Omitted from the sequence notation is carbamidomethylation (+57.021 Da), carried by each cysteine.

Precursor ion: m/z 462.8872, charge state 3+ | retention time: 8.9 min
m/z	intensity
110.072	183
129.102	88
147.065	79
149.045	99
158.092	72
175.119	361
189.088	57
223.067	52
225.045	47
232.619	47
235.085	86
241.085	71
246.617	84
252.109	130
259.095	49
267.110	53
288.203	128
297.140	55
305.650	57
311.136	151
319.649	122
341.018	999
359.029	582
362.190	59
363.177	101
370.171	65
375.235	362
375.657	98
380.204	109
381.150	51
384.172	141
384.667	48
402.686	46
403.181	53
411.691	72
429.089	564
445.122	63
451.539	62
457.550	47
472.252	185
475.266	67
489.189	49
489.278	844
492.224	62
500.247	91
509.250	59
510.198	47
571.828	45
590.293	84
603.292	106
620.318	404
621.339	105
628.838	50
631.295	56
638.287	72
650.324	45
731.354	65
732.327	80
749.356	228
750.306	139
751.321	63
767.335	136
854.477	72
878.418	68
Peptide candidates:
* KNHEEEMNSLR (very strong)
Molecular formula: C55H91N19O21S; Calculated mass: 1385.6358 Da; Mass error: +2.9 ppm; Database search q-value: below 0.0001; Measured neutral mass: 1385.640 Da
Annotation: y1 (175.119); y2 (288.203); y3 (375.235); y4 (489.278); y5 (620.318); y6 (749.356); b3 (380.204); b4 (509.250); b5 (638.287); b5++ (319.649); b6 (767.335); b6++ (384.172); y1-NH3 (158.092); y4-NH3 (472.252); y5-NH3 (603.292); y6-H2O (731.354); y6-NH3 (732.327); b3-H2O (362.190); b3-NH3 (363.177); b4-NH3 (492.224); b4-NH3++ (246.617); b5-NH3++ (311.136); b6-NH3 (750.306); b6-NH3++ (375.657); internal-EE-H2O (241.085); internal-NH (252.109); internal-EE (259.095); internal-HE (267.110); internal-NHE (381.150); internal-NHEE (510.198); imm. H (110.072)

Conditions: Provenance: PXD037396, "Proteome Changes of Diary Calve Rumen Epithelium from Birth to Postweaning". Taxon: Bos taurus. Sample conditions: strain: Holstein; material: rumen epithelium. Proteolysis was carried out with trypsin. MS2 spectra: HCD, acquired on Q Exactive HF.